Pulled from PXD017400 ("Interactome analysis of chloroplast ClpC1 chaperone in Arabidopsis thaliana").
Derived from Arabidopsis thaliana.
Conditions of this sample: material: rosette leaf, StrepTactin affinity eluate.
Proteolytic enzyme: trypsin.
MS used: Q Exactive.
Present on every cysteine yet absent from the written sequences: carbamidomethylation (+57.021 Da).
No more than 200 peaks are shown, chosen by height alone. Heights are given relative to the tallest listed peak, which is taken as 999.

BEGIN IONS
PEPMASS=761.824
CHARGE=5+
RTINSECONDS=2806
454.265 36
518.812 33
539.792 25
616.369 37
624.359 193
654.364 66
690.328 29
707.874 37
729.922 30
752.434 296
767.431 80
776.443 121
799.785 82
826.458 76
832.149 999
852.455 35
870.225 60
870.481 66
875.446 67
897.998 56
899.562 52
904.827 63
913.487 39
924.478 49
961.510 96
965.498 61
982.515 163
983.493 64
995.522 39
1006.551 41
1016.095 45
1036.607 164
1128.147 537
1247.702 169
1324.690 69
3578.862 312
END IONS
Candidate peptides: {"SLQPEKVAELSEPAAPEVKETIHSVVHGLLATLSPK": 0.60}
Observed mass: 3804.084 Da
Peak annotations:
- y_6, 616.369
- y_9, 899.562
- y_10, 1036.607
- y_10^2, 518.812
- y_14^2, 729.922
- y_21^2, 1128.147
- y_21^3, 752.434
- y_23^3, 799.785
- y_24^2, 1247.702
- y_24^3, 832.149
- b_9, 982.515
- b_9-NH3, 965.498
- b_10-NH3^2, 539.792
- int. PEKV, 454.265